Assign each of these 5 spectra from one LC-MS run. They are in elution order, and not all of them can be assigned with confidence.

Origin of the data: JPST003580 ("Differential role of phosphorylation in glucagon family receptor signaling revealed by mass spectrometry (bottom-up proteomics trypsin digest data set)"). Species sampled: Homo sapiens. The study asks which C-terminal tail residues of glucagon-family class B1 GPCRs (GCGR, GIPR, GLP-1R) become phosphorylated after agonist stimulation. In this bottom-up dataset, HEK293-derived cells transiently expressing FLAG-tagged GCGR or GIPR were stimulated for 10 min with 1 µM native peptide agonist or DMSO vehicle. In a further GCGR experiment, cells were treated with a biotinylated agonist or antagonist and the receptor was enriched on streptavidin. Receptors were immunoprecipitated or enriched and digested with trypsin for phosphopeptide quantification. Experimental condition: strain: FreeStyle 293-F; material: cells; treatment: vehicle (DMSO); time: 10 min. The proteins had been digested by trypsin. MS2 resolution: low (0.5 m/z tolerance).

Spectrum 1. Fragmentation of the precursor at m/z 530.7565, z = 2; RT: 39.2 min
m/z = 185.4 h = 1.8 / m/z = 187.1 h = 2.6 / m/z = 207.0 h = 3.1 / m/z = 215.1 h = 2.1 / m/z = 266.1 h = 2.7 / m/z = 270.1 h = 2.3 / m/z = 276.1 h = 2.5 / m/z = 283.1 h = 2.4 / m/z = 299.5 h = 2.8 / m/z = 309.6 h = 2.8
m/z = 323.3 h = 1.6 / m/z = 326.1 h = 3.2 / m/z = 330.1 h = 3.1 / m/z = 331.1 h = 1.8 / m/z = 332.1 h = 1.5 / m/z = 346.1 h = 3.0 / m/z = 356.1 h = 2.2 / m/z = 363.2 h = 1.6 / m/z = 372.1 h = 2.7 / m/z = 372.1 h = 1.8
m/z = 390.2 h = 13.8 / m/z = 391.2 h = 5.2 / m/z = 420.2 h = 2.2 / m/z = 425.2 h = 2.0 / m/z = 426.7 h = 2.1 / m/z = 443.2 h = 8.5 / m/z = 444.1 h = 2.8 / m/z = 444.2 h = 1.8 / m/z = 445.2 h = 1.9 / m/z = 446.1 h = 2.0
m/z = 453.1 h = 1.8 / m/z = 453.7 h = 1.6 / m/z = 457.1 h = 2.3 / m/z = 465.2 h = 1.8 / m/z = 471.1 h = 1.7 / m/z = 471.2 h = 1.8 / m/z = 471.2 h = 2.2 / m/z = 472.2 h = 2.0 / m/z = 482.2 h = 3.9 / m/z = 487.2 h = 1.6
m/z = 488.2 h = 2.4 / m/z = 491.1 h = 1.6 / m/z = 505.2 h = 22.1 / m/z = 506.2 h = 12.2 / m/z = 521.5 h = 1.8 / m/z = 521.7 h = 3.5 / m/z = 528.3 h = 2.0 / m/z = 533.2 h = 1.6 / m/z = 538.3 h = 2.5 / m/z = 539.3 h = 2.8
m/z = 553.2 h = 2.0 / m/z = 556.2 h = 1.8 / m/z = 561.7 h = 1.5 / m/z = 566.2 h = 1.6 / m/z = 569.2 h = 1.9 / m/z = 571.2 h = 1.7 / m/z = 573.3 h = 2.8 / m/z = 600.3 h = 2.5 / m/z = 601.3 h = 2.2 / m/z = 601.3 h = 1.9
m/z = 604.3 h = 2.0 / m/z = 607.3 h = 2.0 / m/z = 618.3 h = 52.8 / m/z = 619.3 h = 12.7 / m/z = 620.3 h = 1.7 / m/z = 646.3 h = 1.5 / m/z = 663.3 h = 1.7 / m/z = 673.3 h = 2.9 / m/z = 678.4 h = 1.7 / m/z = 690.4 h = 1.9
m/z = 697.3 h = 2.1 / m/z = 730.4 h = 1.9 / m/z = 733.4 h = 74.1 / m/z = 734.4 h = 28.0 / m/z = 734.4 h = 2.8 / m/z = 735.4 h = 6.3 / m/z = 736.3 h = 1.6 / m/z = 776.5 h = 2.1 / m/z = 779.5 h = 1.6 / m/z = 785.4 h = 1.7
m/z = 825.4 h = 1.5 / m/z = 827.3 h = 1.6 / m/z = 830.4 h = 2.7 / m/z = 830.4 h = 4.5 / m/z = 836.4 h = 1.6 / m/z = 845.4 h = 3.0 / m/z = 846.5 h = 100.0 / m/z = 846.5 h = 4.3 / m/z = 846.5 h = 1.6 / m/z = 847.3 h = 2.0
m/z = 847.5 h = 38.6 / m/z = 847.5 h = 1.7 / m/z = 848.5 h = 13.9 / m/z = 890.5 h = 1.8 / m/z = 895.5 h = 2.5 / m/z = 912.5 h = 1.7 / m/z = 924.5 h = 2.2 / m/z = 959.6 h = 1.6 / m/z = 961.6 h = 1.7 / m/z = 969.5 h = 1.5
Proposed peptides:
1) VDDID(+57.02)DRR - 0.30
2) VDDIDD(+57.02)RR - 0.05
The site of the modification is ambiguous.
Marked peaks for the leading candidate: a2 (187.1) | b2 (215.1) | y4++ (309.6) | b3 (330.1) | b4-H2O (425.2) | b4 (443.2) | b4 13C (444.1) | y4-H2O (600.3) | y4 (618.3) | y4 13C (619.3) | y6 (846.5)

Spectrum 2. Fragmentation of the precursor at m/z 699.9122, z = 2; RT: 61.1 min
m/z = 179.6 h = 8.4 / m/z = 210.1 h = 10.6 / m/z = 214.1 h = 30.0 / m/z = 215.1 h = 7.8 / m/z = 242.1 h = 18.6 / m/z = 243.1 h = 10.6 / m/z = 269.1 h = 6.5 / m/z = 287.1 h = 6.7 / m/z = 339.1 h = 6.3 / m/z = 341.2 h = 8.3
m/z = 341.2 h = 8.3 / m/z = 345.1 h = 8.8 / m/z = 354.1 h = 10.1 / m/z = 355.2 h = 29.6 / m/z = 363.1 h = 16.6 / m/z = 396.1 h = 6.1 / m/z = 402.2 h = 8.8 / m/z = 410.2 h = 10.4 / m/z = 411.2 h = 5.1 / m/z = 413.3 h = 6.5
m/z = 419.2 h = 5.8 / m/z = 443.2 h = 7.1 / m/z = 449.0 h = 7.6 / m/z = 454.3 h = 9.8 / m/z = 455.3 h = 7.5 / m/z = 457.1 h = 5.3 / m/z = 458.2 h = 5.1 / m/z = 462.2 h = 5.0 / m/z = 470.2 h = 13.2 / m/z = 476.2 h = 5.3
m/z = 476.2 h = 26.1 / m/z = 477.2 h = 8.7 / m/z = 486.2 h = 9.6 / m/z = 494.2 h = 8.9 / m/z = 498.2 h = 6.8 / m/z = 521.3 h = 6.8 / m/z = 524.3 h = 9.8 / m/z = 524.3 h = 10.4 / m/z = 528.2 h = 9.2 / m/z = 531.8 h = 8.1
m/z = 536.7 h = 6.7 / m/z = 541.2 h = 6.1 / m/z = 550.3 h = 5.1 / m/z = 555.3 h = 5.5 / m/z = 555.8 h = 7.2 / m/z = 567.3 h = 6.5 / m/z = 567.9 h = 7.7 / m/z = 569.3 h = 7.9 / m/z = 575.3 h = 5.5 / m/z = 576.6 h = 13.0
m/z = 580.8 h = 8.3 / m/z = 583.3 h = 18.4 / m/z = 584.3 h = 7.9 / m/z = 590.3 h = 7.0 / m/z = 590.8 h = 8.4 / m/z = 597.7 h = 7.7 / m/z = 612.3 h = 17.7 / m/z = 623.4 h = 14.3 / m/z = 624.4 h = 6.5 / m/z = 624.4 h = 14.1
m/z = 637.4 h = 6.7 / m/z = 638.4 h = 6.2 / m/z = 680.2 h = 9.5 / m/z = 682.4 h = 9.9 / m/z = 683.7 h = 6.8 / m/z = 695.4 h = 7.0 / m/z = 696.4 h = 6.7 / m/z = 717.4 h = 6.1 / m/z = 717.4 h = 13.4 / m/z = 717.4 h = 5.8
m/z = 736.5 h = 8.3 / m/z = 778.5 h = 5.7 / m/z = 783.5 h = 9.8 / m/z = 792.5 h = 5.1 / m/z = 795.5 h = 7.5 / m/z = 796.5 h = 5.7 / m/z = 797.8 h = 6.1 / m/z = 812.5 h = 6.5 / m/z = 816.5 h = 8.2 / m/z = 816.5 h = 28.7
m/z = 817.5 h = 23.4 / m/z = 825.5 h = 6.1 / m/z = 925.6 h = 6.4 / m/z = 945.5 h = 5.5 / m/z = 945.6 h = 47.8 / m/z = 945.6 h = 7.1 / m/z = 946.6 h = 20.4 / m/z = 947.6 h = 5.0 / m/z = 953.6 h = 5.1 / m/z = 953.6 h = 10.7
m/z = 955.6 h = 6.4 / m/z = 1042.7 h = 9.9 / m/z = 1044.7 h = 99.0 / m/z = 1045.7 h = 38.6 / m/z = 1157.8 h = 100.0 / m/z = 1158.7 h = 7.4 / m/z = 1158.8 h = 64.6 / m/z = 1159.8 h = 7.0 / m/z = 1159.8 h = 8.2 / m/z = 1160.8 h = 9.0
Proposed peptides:
1) (+57.02)-ALLVEVQLLESK - 0.70
Marked peaks: a2 (214.1) | b2 (242.1) | y3-H2O (345.1) | b3 (355.2) | y3 (363.1) | b4 (454.3) | y4 (476.2) | y4 13C (477.2) | a5 (555.3) | b5 (583.3) | b5 13C (584.3) | b6 (682.4) | y6 (717.4) | b7-H2O (792.5) | y7 (816.5) | y8 (945.6) | y9 (1044.7) | y9 13C (1045.7) | y10 (1157.8) | y10 13C (1158.7)

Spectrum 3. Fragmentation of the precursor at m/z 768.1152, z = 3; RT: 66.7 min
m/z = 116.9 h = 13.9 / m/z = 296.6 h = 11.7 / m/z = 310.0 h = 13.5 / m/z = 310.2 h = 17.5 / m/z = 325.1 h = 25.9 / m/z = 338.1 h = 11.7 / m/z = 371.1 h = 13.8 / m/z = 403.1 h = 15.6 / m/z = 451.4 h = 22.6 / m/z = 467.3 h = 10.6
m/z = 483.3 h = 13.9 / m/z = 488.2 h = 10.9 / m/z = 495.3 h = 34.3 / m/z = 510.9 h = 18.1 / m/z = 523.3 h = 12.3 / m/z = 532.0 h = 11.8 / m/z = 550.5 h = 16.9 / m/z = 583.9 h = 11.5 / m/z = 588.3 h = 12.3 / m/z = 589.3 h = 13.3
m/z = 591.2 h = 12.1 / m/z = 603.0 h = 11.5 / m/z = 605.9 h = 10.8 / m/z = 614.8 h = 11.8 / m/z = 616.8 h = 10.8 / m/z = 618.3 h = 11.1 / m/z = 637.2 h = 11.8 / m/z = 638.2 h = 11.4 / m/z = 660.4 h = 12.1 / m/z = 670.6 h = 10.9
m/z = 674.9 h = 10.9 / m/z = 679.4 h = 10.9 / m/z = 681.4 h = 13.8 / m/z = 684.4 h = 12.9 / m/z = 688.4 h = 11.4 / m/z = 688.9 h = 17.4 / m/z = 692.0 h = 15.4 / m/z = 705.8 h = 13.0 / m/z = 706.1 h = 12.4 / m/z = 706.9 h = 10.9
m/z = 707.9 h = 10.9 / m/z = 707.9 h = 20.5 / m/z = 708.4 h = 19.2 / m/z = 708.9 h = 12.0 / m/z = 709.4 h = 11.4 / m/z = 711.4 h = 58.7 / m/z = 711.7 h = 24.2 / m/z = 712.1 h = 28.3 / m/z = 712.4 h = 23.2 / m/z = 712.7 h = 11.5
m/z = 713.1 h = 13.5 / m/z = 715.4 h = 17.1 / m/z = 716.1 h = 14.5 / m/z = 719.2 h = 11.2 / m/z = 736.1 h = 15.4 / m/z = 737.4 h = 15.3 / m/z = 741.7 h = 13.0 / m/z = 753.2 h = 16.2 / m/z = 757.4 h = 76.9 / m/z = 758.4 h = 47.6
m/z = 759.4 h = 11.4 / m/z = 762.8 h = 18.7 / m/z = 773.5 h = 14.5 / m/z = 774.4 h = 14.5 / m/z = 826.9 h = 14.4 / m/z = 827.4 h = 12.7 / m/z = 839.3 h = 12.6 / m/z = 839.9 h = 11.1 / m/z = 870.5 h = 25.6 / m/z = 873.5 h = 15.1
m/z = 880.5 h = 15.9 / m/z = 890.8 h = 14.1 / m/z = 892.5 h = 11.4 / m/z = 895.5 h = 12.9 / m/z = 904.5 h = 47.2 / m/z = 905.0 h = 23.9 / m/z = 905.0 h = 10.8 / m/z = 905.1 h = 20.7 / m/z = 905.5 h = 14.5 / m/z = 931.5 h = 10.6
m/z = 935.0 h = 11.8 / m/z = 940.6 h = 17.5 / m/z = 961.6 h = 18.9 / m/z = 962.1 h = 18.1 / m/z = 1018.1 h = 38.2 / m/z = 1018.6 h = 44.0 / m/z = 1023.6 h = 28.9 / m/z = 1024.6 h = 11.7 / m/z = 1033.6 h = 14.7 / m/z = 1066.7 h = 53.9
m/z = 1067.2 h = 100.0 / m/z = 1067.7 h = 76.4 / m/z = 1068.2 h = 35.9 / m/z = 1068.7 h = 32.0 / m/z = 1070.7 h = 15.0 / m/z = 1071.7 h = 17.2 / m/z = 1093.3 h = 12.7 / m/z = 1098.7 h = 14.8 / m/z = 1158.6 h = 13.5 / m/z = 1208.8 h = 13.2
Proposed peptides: no reliable match

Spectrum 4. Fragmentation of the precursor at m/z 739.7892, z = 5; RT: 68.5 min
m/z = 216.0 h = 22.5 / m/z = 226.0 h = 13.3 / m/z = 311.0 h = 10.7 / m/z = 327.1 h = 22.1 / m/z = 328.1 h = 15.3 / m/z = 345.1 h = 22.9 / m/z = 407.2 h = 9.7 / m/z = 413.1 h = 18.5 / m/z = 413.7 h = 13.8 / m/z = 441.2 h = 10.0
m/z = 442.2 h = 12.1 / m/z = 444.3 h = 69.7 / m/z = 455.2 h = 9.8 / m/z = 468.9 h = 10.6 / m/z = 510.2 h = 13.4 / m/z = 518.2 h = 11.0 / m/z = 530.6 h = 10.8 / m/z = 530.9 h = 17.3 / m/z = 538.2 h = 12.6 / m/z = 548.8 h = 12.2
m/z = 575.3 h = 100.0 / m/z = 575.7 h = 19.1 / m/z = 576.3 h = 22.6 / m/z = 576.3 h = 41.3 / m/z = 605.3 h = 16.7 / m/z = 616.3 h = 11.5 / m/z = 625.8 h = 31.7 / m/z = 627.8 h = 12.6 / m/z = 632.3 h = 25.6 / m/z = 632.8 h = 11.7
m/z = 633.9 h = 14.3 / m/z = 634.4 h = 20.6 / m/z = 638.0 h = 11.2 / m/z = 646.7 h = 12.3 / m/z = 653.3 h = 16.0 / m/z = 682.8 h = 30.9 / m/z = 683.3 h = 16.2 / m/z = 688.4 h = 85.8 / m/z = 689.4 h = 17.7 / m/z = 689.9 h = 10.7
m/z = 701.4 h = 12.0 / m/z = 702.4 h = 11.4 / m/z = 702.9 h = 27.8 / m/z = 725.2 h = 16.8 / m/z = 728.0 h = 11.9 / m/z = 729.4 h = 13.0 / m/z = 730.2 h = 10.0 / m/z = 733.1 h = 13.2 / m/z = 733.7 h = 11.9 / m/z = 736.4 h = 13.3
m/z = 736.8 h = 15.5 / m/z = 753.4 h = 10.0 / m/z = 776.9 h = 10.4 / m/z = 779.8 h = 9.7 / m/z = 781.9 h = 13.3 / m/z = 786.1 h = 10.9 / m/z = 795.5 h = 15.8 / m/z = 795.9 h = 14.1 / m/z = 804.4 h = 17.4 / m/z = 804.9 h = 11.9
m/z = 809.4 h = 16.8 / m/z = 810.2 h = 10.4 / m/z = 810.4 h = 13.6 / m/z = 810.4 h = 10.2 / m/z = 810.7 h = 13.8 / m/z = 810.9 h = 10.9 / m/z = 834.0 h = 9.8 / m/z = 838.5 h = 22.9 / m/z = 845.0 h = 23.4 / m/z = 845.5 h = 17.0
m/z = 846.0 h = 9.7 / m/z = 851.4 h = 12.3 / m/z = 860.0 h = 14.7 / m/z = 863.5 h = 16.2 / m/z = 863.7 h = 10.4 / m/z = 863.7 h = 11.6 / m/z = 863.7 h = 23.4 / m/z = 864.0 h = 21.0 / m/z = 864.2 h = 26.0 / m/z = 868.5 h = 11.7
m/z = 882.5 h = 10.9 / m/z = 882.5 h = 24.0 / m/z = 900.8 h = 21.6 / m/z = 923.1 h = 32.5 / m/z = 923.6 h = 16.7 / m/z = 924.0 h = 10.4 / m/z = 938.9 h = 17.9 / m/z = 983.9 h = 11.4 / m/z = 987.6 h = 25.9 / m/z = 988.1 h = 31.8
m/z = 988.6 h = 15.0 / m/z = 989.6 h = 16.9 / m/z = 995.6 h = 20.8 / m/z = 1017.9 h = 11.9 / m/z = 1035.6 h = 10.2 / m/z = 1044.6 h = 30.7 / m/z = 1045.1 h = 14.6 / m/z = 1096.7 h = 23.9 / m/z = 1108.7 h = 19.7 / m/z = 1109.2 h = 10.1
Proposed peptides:
1) NETLDATHLAEFHQIEGVVADHGLTLGHLMGVLR at M+1 - 0.60
2) NETLDATHLAEFHQ(+0.98)IEGVVADHGLTLGHLMGVLR - 0.15
3) N(+0.98)ETLDATHLAEFHQIEGVVADHGLTLGHLMGVLR - 0.05
Marked peaks for the leading candidate: b3 (345.1) | y4 (444.3) | y5 (575.3) | y6 (688.4) | y6 13C (689.4) | y8 or b8 (882.5) | y18++ (923.1) | y19++ (987.6) | y9 or b9 (995.6) | y10 (1096.7)

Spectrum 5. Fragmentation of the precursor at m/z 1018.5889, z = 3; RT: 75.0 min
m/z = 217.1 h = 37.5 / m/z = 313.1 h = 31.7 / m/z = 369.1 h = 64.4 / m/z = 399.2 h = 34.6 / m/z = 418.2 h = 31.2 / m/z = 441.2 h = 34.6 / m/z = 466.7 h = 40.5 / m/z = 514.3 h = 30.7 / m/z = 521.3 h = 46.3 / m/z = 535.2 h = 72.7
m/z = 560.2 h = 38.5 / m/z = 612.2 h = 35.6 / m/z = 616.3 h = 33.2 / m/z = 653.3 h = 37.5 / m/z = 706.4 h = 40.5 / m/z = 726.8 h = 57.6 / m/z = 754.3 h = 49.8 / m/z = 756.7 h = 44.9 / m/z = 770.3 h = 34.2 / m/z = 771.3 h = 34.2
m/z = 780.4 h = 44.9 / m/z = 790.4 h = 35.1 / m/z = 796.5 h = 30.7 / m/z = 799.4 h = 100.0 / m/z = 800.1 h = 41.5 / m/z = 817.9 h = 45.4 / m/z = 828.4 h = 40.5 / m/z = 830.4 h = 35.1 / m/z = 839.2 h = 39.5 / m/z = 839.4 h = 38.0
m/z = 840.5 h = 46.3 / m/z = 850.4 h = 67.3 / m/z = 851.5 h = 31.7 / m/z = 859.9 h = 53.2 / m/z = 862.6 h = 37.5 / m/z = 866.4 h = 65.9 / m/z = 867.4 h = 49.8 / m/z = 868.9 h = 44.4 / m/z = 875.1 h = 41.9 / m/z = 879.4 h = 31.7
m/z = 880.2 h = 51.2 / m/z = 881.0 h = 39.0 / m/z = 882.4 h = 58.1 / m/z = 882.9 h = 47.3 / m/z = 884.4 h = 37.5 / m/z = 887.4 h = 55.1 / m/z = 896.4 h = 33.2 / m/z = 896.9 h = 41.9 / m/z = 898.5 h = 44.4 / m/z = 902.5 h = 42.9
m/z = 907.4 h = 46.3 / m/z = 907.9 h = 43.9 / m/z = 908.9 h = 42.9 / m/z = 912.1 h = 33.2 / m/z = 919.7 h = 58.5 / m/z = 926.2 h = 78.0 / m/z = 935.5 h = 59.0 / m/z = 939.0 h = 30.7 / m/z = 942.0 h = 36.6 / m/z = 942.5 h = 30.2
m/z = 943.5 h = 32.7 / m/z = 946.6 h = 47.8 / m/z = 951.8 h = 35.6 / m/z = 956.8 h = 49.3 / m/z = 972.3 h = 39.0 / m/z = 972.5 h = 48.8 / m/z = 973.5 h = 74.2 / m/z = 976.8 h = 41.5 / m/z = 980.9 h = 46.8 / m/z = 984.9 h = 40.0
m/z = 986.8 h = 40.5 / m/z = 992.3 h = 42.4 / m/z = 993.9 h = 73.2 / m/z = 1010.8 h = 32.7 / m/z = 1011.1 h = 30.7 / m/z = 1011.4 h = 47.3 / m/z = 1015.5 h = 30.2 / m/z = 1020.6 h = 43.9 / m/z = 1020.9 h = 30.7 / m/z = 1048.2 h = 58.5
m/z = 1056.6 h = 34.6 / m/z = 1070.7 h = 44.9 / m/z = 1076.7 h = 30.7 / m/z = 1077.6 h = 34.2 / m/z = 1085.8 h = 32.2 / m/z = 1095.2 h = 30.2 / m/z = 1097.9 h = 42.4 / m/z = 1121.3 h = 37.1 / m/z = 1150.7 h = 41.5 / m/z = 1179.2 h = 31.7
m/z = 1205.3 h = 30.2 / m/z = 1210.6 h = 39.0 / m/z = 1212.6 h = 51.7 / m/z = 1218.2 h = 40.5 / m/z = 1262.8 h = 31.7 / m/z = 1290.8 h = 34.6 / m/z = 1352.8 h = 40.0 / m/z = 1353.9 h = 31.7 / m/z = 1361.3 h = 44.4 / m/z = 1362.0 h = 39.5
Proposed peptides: no confident match